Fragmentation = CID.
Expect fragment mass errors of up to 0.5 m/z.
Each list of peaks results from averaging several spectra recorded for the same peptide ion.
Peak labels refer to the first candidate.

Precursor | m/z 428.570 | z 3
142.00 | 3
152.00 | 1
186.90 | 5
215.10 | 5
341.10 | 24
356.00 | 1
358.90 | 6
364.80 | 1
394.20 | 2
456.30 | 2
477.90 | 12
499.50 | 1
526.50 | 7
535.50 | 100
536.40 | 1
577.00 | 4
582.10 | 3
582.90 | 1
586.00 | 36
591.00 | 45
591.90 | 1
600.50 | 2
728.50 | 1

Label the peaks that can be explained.
600.50,y5
728.50,y6
477.90,y8 2+
535.50,y9 2+
586.00,y10 2+
215.10,b2
577.00,y10-H2O 2+

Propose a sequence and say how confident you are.
LTDLLQTHQSK (prob. 0.99)

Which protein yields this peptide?
Signal recognition particle subunit srp14 (srp14, Q9P372), residues 12 to 22.

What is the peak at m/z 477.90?
The identity of the m/z 477.90 peak is y8 2+: the last 8 residues (LLQTHQSK), charge 2+.